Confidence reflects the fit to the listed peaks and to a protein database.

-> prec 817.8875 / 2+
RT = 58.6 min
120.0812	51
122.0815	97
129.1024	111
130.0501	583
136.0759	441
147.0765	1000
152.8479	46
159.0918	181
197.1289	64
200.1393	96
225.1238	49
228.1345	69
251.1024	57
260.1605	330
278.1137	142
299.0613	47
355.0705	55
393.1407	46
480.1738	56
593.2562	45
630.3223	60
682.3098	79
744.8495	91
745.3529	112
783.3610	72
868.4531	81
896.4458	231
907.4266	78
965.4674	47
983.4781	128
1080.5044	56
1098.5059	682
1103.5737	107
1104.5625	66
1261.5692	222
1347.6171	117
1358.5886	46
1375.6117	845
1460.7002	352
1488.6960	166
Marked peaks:
y1 147.0765
b12 1375.6117
b10 1098.5059
y1-NH3 130.0501
imm Y 136.0759
a13 1460.7002
y2 260.1605
b8 896.4458
b11 1261.5692
b13 1488.6960
internal YN 278.1137
b9 983.4781
a12 1347.6171
b13++ 13C 745.3529
internal NI-CO 200.1393
b13++ 744.8495
a8 868.4531
b6 682.3098
b7 783.3610
internal NI 228.1345
a2 197.1289
internal SDYN 480.1738
b10-H2O 1080.5044
b2 225.1238
b9-H2O 965.4674
internal DYN 393.1407
b12-NH3 1358.5886
Match: (-17.03)-QLEDGRTLSDYNIQ (very high, 99%)
Molecular formula: C69H107N19O27
Precursor error: +1.3 ppm
Explained intensity: 86%
Order not shown by the fragments: Q1-L2, E3-R6

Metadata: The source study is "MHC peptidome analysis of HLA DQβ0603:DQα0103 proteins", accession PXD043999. Species of origin: Homo sapiens. Sample details: material: EBV-transformed B cell line, HLA-DQ peptidome. Digestion: none; peptides measured without protease treatment. Instrument used: Q Exactive. Fragmentation used: HCD.